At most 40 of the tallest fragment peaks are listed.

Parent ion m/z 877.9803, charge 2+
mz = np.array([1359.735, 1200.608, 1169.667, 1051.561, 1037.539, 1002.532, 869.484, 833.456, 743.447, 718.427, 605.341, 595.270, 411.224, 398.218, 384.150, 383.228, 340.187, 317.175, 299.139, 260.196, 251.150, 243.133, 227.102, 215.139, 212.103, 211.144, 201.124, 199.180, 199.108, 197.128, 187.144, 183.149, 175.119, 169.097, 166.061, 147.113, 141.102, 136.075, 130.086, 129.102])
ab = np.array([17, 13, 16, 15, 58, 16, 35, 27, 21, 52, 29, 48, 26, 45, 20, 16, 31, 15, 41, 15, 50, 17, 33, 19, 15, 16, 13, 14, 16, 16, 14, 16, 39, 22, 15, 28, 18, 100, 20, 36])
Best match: APELASAIDQSAELVIK - probable, 90%
Chemical formula: C77H131N19O27
Intensity explained: 19%
Backbone bonds with an ion: 4 of 16
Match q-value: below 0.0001
Organism: Schistosoma mansoni
Precursor neutral mass: 1753.946 Da
Residues whose order the peaks leave open: A1-P2, E3-L4, A5-V15
Peak identities: 129.10 (y1-H2O), 130.09 (y1-NH3), 141.10 (a2), 147.11 (y1), 169.10 (b2), 260.20 (y2), 383.23 (a4), 411.22 (b4), 833.46 (y16-H2O^2+)
Probably mixed in: YYNNYGFDLGPLYR, charge 2, m/z 877.91; its peaks: 175.12 (y1), 605.34 (y5), 718.43 (y6), 1037.54 (y9), 1200.61 (y10)

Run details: The sample was taken from Schistosoma mansoni. Experimental condition: material: male head; time: adult, 45 days after mouse infection; sex: male. Peptides were produced with trypsin as the protease.